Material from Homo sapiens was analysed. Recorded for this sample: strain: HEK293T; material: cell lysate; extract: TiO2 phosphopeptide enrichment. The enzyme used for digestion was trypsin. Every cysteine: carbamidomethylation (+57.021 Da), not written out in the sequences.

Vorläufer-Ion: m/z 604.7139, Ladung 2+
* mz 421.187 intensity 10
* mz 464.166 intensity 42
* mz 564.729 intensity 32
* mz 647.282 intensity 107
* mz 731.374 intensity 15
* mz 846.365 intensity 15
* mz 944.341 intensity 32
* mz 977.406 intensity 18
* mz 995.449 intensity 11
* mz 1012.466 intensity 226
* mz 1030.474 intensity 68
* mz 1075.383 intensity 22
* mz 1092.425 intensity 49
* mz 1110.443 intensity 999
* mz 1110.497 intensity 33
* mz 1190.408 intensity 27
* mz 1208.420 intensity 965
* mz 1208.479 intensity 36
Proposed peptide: RS[+79.9663]AS[+79.9663]PERMD (90%)
PTMs: phosphorylation on S2 and phosphorylation on S4 | Elemental formula: C40H71N15O22P2S | Monoisotopic mass: 1207.4094 Da | Matched intensity: 45% | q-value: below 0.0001 | Protein: Serine/arginine-rich splicing factor 7 (SRSF7, Q16629) | Protein positions: 230-238
Ion assignments: 421.187 is y3, 464.166 is b4-H3PO4, 647.282 is y5, 846.365 is b7-H3PO4, 944.341 is b7, 977.406 is b8-H3PO4, 1075.383 is b8, 1208.420 is precursor